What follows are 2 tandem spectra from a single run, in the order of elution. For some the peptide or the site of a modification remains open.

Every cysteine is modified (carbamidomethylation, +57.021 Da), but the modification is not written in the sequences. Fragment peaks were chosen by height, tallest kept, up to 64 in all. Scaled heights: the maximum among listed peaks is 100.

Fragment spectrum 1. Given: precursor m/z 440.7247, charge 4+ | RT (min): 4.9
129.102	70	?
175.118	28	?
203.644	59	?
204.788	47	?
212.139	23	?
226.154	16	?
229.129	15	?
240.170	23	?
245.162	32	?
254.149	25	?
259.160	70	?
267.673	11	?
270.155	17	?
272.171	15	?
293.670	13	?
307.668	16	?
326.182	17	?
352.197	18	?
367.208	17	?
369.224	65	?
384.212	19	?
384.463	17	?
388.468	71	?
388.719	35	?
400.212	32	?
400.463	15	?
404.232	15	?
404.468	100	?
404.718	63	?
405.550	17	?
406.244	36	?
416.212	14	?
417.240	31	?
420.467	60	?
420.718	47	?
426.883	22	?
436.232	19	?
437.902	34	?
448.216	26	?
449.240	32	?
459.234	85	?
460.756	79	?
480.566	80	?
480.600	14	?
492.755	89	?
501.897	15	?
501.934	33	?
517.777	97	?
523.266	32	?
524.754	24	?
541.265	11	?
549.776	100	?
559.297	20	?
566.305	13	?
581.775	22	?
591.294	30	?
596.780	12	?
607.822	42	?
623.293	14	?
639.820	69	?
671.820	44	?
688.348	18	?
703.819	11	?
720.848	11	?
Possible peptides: not identified

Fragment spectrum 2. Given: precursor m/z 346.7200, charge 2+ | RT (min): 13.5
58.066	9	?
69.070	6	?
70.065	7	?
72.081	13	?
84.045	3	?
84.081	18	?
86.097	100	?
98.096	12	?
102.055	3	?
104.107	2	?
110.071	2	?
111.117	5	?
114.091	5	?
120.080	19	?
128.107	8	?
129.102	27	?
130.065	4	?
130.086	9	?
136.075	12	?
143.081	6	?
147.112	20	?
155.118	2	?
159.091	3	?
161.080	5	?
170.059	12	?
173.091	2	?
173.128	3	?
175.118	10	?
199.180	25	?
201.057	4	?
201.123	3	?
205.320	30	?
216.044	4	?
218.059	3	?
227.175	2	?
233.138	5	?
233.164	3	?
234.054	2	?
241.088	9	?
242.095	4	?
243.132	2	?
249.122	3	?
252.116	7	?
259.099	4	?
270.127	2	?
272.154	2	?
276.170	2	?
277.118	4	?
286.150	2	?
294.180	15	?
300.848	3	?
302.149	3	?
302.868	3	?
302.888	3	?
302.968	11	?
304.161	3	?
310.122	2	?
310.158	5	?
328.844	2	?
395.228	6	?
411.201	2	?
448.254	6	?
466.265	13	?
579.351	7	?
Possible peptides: unknown

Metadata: This sample is of Mus musculus origin. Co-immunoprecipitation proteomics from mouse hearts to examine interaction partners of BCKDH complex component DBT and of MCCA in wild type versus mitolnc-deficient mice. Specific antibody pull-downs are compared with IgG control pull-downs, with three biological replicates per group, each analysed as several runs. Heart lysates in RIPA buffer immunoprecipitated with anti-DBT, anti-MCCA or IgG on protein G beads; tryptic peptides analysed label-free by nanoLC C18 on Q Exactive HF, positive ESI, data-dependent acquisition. Experimental condition: genotype: wild type; treatment: IgG control pull-down. Proteins were subjected to digestion with trypsin. The experiment used HCD for fragmentation.